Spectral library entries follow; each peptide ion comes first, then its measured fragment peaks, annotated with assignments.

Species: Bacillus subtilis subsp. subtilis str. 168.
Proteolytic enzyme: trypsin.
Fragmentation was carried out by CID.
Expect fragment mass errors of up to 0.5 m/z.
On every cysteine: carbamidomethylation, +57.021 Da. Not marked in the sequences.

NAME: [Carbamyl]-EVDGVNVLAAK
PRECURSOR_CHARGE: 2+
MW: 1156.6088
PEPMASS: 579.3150
173.00=10 b1
226.17=5
244.16=31 a2
261.22=5
289.18=8 y3
345.11=20
357.30=7
400.58=6
416.07=8
426.18=7 b4-H2O
444.21=38 b4
445.23=6 b4 iso1
457.77=6
462.42=6
466.06=10
471.30=17
472.36=6
487.65=8
488.45=12
493.38=9 y10++
497.13=7
519.33=20
520.33=9
526.97=7
529.08=5
535.15=6
539.57=6
543.16=14 b5
545.05=5
548.55=20
551.37=5
552.69=6
557.45=100
558.71=16
561.20=31
561.87=9
562.69=6
564.06=10
564.77=6
565.44=17
567.13=10
568.16=10
570.08=52 p-H2O++
570.91=13
600.37=41
601.42=18
608.43=10
615.40=11 y6
618.19=6
622.77=8
630.44=6
647.34=26
648.41=10
673.11=5
685.71=5
686.55=12
695.18=6
696.47=6
713.55=69
714.51=34 y7
725.88=10
738.13=6
742.60=5
752.66=6
756.53=7 b7
760.37=12
761.56=6
771.64=9 y8
781.54=7
789.71=17
790.55=8
794.72=5
795.60=7
800.46=8
804.40=20
805.38=12
806.41=8
809.92=5
812.56=16
817.64=33
818.62=39
868.81=5
869.45=12 b8
886.67=15 y9
895.49=6
896.55=10
913.52=60
914.52=22
917.59=7
918.52=6
919.48=5
940.44=8 b9
967.64=6 y10-H2O
973.59=6
974.48=14
975.50=13
976.41=5
984.60=24
985.71=21
1010.81=6
//
Probability correct: 0.90